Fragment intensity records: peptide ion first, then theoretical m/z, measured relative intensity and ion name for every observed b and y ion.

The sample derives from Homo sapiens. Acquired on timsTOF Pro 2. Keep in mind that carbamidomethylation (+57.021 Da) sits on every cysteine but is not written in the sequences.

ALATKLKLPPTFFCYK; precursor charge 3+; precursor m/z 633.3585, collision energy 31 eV
[
310.176 (5375) y2,
470.207 (2925) y3,
481.726 (9999) y7++,
530.252 (9252) y8++,
617.275 (5375) y4,
726.487 (6938) b7,
771.431 (7348) y12++,
794.950 (9115) b14++,
839.571 (8095) b8,
857.473 (7074) y14++,
865.391 (2041) y6,
1059.497 (3674) y8
]

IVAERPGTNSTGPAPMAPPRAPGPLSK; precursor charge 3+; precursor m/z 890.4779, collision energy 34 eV
[
659.869 (9999) y13++,
676.352 (6459) b14++,
825.917 (5136) b17++,
922.547 (2291) y9,
1019.600 (2917) y10,
1036.539 (5346) b21++,
1318.730 (4931) y13,
1351.696 (4306) b14
]

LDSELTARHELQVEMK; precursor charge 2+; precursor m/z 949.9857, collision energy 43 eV
[
407.196 (7778) y3,
506.264 (8886) y4,
558.277 (4296) b5,
747.407 (9999) y6,
1013.508 (3925) y8,
1152.564 (4148) b10
]

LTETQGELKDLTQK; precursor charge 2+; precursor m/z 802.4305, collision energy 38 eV
[
489.303 (5336) y4,
573.288 (9999) b5,
604.330 (4719) y5,
732.425 (5000) y6,
845.509 (3933) y7,
1031.573 (5058) y9,
1115.558 (3933) b10,
1159.632 (3427) y10,
1260.679 (4663) y11,
1389.722 (2585) y12
]

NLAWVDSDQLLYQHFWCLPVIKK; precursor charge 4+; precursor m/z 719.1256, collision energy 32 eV
[
228.134 (8193) b2,
299.171 (7026) b3,
388.292 (2851) y3,
485.251 (4658) b4,
584.319 (5781) b5,
584.413 (4538) y5,
664.371 (9999) y10++,
697.497 (3977) y6,
699.346 (3012) b6,
728.400 (5419) y11++,
809.932 (4780) y12++,
857.528 (2771) y7,
866.474 (5058) y13++,
901.405 (2208) b8,
923.016 (3855) y14++,
987.045 (3735) y15++,
1029.464 (2248) b9,
1043.607 (361) y8,
1044.559 (3896) y16++,
1088.075 (4257) y17++,
1142.548 (2289) b10,
1145.588 (4538) y18++,
1195.122 (6786) y19++,
1327.734 (1887) y10,
1418.695 (3093) b12
]

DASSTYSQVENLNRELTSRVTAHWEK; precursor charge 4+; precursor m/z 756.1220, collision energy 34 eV
[
274.103 (5771) b3,
276.155 (9999) y2,
462.183 (5693) b5,
462.235 (7480) y3,
625.246 (7319) b6,
670.331 (9594) y5,
870.447 (8129) y7,
904.427 (2927) b16++,
920.495 (9184) y15++,
939.405 (5693) b9,
1091.572 (3740) y18++,
1126.051 (5366) b20++,
1155.601 (6342) y19++,
1199.117 (3171) y20++
]

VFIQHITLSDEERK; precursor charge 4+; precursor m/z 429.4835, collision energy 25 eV
[
382.183 (5912) y6++,
432.257 (3217) y3,
438.725 (7128) y7++,
488.287 (2478) b4,
561.299 (2522) y4,
577.814 (1695) b10++,
614.320 (3174) y10++,
676.326 (3130) y5,
678.349 (4433) y11++,
763.358 (9999) y6,
876.442 (3696) y7,
977.490 (2435) y8,
1090.574 (2695) y9,
1227.633 (2174) y10
]

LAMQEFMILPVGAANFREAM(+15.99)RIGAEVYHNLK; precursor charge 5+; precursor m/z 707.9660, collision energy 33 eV
[
387.219 (7695) y6++,
444.228 (2416) b4,
515.769 (6235) y9++,
572.311 (5507) y10++,
573.270 (6967) b5,
720.339 (2697) b6,
773.430 (1293) y6,
823.920 (2866) y14++,
851.379 (5283) b7,
902.473 (2529) y7,
964.463 (2922) b8,
1032.526 (9999) y17++,
1103.563 (506) y19++,
1230.134 (5786) y22++
]

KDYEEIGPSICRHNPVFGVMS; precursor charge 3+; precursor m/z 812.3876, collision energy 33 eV
[
244.129 (5893) b2,
393.180 (4790) y4,
536.235 (6264) b4,
540.249 (6684) y5,
724.846 (5629) b12++,
736.370 (5473) y7,
778.362 (5107) b6,
793.375 (6000) b13++,
800.890 (5263) y14++,
850.396 (5683) b14++,
850.413 (3264) y8,
885.943 (4841) y16++,
948.457 (5156) b16++,
1014.985 (3630) y18++,
1021.991 (3789) b17++,
1050.502 (4946) b18++,
1096.517 (6000) y19++,
1100.036 (9999) b19++
]

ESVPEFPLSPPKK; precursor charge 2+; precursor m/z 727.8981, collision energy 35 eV
[
217.082 (1571) b2,
316.150 (2365) b3,
372.261 (2267) y3,
413.203 (1849) b4,
469.313 (7992) y4,
542.246 (1888) b5,
556.345 (2822) y5,
669.429 (2445) y6,
689.314 (5624) b6,
766.482 (9184) y7,
899.451 (1193) b8,
913.551 (5986) y8,
986.483 (1372) b9,
1042.593 (1828) y9,
1139.646 (9999) y10,
1180.589 (1689) b11,
1238.714 (1232) y11,
1308.683 (576) b12
]

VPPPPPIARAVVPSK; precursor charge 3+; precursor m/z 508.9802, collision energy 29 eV
[
234.145 (993) y2,
294.181 (193) b3,
331.198 (1293) y3,
391.234 (1446) b4,
430.266 (829) y4,
519.327 (2778) y10++,
548.337 (3327) b11++,
567.853 (6806) y11++,
600.372 (453) y6,
616.380 (9999) y12++,
664.906 (8813) y13++,
713.432 (675) y14++,
756.473 (559) y7,
769.461 (222) b8,
827.510 (366) y8,
940.594 (771) y9,
996.599 (762) b10,
1037.647 (1109) y10,
1134.699 (1099) y11,
1231.752 (887) y12
]

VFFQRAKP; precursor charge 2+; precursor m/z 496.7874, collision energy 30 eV
[
247.144 (3034) b2,
394.213 (2048) b3,
471.304 (2376) y4,
599.362 (2212) y5,
678.372 (748) b5,
746.431 (9999) y6,
749.409 (1046) b6,
877.504 (1764) b7,
893.499 (2152) y7
]

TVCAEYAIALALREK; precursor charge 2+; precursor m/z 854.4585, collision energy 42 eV
[
432.191 (4648) b4,
545.341 (4812) y4,
616.378 (5839) y5,
724.297 (4270) b6,
729.462 (6108) y6,
800.499 (9999) y7,
913.583 (3567) y8,
984.620 (2595) y9,
1092.539 (5566) b10,
1276.726 (1135) y11
]